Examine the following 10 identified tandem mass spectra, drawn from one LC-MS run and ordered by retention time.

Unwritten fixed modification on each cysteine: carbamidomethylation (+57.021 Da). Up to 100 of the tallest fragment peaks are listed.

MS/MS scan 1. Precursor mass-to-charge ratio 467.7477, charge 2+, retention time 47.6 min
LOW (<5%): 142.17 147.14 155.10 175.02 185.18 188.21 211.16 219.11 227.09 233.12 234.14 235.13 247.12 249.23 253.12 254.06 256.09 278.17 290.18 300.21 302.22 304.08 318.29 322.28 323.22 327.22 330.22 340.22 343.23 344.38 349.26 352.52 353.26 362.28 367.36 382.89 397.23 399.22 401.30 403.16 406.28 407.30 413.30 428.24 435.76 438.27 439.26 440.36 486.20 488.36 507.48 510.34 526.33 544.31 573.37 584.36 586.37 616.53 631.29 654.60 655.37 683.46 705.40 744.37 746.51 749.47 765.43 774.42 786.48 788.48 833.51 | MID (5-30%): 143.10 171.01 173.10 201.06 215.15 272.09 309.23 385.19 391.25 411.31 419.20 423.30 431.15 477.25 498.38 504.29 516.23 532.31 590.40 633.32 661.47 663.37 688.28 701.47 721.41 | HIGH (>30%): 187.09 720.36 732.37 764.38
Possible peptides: {"TISELSER": "near certain"}
Error: +4.4 ppm
Matched intensity: 43%
Backbone bonds with an ion: 5 of 7
Peak annotations: 720.36 (y6); 187.09 (a2); 732.37 (a7); 215.15 (b2); 504.29 (y4); 391.25 (y3); 721.41 (y6 13C); 633.32 (y5); 431.15 (b4); 302.22 (b3); 544.31 (b5); 526.33 (b5-18); 413.30 (b4-18); 304.08 (y2)

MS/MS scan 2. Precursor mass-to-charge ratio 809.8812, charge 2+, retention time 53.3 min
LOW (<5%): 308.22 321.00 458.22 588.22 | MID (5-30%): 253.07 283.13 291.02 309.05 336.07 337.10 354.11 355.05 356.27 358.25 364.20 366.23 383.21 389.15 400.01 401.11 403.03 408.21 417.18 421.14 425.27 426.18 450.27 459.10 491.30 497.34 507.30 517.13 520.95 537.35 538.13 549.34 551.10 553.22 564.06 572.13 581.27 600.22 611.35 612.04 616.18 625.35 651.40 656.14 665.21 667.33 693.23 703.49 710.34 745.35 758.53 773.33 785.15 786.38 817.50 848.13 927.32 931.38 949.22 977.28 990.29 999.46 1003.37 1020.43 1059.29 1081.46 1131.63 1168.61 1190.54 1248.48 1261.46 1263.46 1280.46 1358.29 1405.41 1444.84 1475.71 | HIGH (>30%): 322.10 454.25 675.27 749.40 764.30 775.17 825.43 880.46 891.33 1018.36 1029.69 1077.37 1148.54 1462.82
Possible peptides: {"VNGTVAGESESHEFR": "near certain"}
Error: +5.9 ppm
Matched intensity: 30%
Backbone bonds with an ion: 9 of 14
Peak annotations: 1148.54 (y10); 891.33 (y7); 454.25 (b5-17); 1077.37 (y9); 675.27 (y5); 322.10 (y2); 927.32 (b10-17); 1168.61 (b12); 581.27 (b7-18); 354.11 (b4-18); 703.49 (y13^2); 1020.43 (y8); 710.34 (b8-18); 1280.46 (b13-17); 253.07 (b3-18); 588.22 (y4)

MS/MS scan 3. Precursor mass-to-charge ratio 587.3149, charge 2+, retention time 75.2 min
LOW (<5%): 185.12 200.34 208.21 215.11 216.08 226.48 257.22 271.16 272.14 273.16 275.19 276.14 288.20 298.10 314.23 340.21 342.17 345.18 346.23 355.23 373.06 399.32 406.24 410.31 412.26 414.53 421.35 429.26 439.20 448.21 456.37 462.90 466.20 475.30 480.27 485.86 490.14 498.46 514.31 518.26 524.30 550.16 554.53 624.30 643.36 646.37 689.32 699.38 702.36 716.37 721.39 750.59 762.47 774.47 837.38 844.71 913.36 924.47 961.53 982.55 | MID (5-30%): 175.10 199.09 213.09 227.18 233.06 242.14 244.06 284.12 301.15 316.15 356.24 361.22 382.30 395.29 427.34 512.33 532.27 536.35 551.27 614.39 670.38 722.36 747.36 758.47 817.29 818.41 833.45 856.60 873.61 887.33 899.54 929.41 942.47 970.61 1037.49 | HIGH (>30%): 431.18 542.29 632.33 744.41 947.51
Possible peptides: {"ILEADPPYGAK": "near certain"}
Error: +6.4 ppm
Matched intensity: 45%
Backbone bonds with an ion: 5 of 10
Peak annotations: 632.33 (y6); 947.51 (y9); 542.29 (b5); 227.18 (b2); 747.36 (y7); 818.41 (y8); 929.41 (y9-18); 199.09 (a2); 356.24 (b3); 427.34 (b4); 899.54 (b8); 524.30 (b5-18); 399.32 (a4); 518.26 (y5-17); 275.19 (y3)

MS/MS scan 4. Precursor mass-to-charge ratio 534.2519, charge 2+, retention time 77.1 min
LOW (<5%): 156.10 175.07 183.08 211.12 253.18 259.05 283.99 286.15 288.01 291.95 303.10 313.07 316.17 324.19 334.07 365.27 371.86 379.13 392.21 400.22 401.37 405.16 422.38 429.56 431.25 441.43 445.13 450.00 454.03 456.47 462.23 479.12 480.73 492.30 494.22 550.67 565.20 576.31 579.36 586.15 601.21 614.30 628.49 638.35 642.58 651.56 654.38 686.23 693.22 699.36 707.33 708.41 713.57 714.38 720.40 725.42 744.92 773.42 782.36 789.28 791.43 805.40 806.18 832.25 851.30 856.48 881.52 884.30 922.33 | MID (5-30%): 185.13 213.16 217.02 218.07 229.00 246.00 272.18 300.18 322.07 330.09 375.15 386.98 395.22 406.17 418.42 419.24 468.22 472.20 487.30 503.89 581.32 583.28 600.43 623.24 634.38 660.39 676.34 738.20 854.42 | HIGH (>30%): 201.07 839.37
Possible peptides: {"DITDEEFAK": "near certain"}
Error: +6.9 ppm
Matched intensity: 36%
Backbone bonds with an ion: 5 of 8
Peak annotations: 839.37 (y7); 201.07 (a2); 229.00 (b2); 738.20 (y6); 468.22 (y8-18^2 or y8-17^2); 623.24 (y5); 330.09 (b3); 218.07 (y2); 494.22 (y4); 211.12 (b2-18); 832.25 (b7-18); 445.13 (b4)

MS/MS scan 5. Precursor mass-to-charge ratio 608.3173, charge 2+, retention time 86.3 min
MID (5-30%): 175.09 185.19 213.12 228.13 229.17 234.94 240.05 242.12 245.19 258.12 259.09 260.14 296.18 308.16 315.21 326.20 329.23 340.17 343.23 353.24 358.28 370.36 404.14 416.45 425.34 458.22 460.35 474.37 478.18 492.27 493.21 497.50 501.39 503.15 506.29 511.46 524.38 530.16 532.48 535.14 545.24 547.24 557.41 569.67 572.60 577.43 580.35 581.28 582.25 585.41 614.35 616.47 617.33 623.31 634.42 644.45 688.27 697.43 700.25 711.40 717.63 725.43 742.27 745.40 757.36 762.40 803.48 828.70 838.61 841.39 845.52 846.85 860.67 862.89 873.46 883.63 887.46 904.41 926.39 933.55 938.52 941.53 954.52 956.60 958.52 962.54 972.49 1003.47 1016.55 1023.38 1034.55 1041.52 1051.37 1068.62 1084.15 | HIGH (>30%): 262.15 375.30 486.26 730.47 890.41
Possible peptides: {"DPLCQQVLSR": "near certain"}
Error: +10.1 ppm
Matched intensity: 40%
Backbone bonds with an ion: 8 of 9
Peak annotations: 730.47 (y6); 890.41 (y7); 375.30 (y3); 486.26 (b4); 262.15 (y2); 474.37 (y4); 841.39 (b7); 326.20 (b3); 954.52 (b8); 458.22 (a4); 742.27 (b6); 358.28 (y3-17); 873.46 (y7-17); 245.19 (y2-17); 614.35 (b5); 1003.47 (y8); 585.41 (y5-17); 213.12 (b2); 1041.52 (b9); 175.09 (y1); 308.16 (b3-18); 185.19 (a2)

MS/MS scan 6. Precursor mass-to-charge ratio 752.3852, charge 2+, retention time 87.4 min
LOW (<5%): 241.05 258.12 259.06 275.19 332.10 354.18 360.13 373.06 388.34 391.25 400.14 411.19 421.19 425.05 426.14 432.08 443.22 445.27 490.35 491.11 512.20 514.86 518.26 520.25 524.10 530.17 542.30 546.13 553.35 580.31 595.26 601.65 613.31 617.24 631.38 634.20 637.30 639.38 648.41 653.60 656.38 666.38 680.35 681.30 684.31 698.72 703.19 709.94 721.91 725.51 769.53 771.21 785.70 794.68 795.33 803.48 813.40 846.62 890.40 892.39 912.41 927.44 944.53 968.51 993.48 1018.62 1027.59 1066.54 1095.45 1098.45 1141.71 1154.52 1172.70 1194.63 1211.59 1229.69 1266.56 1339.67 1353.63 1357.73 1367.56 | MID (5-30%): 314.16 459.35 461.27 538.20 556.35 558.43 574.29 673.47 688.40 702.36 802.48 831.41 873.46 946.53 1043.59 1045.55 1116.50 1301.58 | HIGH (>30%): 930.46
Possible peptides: {"TTEEIGAEDVALQK": "near certain"}
Error: +6.3 ppm
Matched intensity: 65%
Backbone bonds with an ion: 11 of 13
Source protein: Nucleolar protein 56 (CGC20_36000, A0A3S5H6F4)
Residues: 22-35
Peak annotations: 930.46 (y9); 1043.59 (y10); 459.35 (y4); 873.46 (y8); 802.48 (y7); 461.27 (b4); 574.29 (b5); 673.47 (y6); 1045.55 (b10); 1116.50 (b11); 558.43 (y5); 556.35 (b5-18); 314.16 (b3-18); 702.36 (b7); 831.41 (b8); 946.53 (b9); 443.22 (b4-18); 388.34 (y3); 1172.70 (y11); 613.31 (b6-18); 684.31 (b7-18); 631.38 (b6); 1211.59 (b12-18); 1357.73 (b13); 813.40 (b8-18); 703.19 (b7 13C); 1229.69 (b12); 1098.45 (b11-18); 332.10 (b3); 275.19 (y2); 656.38 (y6-17); 1339.67 (b13-18)

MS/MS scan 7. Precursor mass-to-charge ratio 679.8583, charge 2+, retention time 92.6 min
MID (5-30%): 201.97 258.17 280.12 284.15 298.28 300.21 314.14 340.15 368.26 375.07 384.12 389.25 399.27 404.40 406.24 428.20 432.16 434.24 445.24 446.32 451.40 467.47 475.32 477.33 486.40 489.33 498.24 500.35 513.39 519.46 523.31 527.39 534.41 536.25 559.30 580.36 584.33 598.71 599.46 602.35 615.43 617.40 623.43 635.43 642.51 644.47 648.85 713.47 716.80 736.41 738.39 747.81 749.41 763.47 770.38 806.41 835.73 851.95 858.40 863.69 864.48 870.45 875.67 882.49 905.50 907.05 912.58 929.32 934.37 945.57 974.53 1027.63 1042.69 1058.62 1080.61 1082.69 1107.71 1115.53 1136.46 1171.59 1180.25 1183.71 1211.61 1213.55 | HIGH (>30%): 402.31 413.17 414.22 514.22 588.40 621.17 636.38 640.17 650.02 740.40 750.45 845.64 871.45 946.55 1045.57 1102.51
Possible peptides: {"DVVAEQESVLNR": "very likely"}
Error: +13.5 ppm
Matched intensity: 12%
Backbone bonds with an ion: 6 of 11
Source protein: Prolyl endopeptidase (CGC20_18710, A0A3Q8IJI4)
Residues: 325-336
Peak annotations: 402.31 (y3); 845.64 (y7); 1045.57 (y9); 514.22 (b5); 588.40 (y5); 314.14 (b3); 974.53 (y8); 523.31 (y9^2); 858.40 (b8)

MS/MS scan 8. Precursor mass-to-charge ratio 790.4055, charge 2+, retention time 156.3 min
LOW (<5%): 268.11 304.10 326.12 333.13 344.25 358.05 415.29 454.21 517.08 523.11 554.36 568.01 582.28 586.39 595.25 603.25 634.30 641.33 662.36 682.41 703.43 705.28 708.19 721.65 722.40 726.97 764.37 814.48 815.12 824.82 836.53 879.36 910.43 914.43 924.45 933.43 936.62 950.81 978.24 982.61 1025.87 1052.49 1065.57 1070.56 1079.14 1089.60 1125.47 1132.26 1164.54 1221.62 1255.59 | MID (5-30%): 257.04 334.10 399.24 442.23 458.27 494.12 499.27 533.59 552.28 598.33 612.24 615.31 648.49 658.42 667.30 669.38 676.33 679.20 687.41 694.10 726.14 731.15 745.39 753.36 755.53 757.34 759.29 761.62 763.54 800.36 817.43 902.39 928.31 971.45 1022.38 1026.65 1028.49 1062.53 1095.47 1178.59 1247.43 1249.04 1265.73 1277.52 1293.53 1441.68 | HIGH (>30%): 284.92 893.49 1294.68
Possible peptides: {"GAGESDGLLLDEYLK": "near certain"}
Error: +11.8 ppm
Matched intensity: 16%
Backbone bonds with an ion: 7 of 14
Peak annotations: 893.49 (y7); 667.30 (y5); 669.38 (b8-18); 1028.49 (b11); 1178.59 (y10); 552.28 (y4); 687.41 (b8); 800.36 (b9); 1265.73 (y11); 517.08 (b6)

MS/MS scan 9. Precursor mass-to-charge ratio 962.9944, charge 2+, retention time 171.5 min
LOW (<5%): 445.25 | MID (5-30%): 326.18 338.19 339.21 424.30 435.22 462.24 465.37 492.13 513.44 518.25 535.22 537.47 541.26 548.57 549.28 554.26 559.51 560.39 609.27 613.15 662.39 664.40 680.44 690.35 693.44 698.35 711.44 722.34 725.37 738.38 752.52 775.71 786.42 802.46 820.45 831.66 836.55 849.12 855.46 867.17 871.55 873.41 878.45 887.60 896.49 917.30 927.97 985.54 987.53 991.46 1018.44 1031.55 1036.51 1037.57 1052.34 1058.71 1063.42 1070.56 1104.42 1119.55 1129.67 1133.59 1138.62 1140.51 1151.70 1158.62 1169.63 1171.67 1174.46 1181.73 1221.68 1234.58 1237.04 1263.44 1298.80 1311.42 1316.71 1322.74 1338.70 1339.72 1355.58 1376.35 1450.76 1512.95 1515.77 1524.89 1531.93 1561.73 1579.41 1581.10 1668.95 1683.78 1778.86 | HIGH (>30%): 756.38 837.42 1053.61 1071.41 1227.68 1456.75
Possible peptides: {"QLNITQGVESVFFDAEK": "near certain"}
Error: +8.5 ppm
Matched intensity: 48%
Backbone bonds with an ion: 9 of 16
Peak annotations: 1227.68 (y11); 1456.75 (y13); 756.38 (y6); 1071.41 (y9); 837.42 (b8-17 or y7-18); 1053.61 (b10-17); 855.46 (y7); 1338.70 (y12-17); 609.27 (y5); 1355.58 (y12); 738.38 (b7-17 or y6-18); 1151.70 (b11-18); 698.35 (b6); 680.44 (b6-18); 462.24 (y4); 1169.63 (b11); 1070.56 (b10); 1561.73 (b14-17); 1683.78 (y15); 338.19 (b3-18); 1339.72 (y12-17 13C); 836.55 (b8-18); 1316.71 (b12); 445.25 (y4-17)

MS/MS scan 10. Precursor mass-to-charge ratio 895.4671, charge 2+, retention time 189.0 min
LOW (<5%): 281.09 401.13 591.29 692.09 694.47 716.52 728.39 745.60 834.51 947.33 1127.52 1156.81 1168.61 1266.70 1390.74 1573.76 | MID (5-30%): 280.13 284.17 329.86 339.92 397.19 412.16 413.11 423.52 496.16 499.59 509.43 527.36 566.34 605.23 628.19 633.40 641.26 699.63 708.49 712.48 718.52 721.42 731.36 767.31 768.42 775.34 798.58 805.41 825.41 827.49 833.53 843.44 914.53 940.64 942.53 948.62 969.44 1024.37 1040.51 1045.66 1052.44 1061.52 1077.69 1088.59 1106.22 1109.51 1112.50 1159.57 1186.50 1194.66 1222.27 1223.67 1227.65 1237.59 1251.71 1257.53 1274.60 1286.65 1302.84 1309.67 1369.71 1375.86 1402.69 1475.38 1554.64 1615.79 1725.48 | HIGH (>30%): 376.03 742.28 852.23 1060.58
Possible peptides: {"DSVLTDVLNDLTQASAK": "near certain"}
Error: +5.1 ppm
Matched intensity: 34%
Backbone bonds with an ion: 10 of 16
Peak annotations: 1060.58 (y10); 376.03 (y4); 833.53 (y8); 605.23 (y6); 825.41 (b8-18); 1159.57 (y11); 1274.60 (y12); 1375.86 (y13); 397.19 (b4-18); 712.48 (b7-18); 843.44 (b8); 1615.79 (a16); 1061.52 (y10 13C); 1286.65 (b12); 718.52 (y7); 1257.53 (y12-17); 1554.64 (b15-18); 284.17 (b3-18); 947.33 (y9); 1168.61 (b11-17); 834.51 (y8 13C)

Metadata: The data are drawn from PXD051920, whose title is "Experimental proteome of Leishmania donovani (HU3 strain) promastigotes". Sample origin: Leishmania donovani. Deep proteome profiling of Leishmania donovani HU3 promastigotes used for proteogenomic re-annotation of the genome, including new protein-coding genes, N-terminal extensions and post-translational modifications. A single cultured sample was digested by different procedures (S-Trap or in-gel, trypsin or chymotrypsin) and analysed by LC-MS/MS; there are no experimental groups. Conditions of this sample: strain: HU3; material: promastigote cells; time: mid-logarithmic growth phase; medium: RPMI with 10% fetal bovine serum and hemin. enzyme=trypsin. Acquisition was done on LTQ Orbitrap Velos. Fragment m/z values are accurate only to about 0.5.